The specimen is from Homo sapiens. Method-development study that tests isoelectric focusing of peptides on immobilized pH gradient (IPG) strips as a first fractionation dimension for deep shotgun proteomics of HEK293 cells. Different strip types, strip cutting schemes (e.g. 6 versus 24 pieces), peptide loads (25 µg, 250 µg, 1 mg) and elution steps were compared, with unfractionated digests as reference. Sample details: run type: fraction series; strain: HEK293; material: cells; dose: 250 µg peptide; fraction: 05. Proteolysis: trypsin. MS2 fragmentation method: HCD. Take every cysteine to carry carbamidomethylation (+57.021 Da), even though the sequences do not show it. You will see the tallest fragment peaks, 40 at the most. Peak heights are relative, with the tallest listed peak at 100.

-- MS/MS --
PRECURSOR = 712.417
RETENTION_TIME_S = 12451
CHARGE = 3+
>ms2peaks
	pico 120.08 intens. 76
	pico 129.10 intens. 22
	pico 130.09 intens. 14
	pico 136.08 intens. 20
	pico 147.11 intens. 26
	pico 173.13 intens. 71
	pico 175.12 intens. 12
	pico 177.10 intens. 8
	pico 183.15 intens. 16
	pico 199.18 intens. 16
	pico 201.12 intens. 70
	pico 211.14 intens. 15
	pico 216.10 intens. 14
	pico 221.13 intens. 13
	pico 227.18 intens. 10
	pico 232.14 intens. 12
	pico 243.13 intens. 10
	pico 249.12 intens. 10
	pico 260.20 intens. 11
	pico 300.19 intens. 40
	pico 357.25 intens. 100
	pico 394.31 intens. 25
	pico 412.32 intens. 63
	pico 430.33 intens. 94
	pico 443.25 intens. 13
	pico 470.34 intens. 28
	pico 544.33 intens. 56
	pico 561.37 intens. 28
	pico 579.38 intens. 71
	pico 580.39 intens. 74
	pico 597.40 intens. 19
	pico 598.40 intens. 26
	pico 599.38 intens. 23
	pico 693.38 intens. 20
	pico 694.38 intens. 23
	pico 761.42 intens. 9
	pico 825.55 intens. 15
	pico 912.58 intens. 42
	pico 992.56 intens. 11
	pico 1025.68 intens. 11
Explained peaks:
147.11 y1
260.20 y2
357.25 y3
470.34 y4
599.38 y5
825.55 y7
912.58 y8
201.12 b2
300.19 b3
761.42 b7
129.10 y1-H2O
130.09 y1-NH3
173.13 a2
183.15 internal IP-CO
199.18 internal LI-CO
211.14 internal IP
216.10 internal SQ
221.13 internal FT-CO
227.18 internal LI
243.13 internal IE
249.12 internal FT
443.25 internal SLIE
120.08 imm F
Sequence: SLVVSQFTTFLSLIEIPLK - 99%
Modified residues: none | Molecular formula: C102H167N21O28 | Monoisotopic mass: 2134.2289 Da | Share of listed intensity explained: 54% | Protein match: Helicase-like transcription factor (HLTF, Q14527) | Protein's organism: Homo sapiens | Measured neutral mass: 2134.229 Da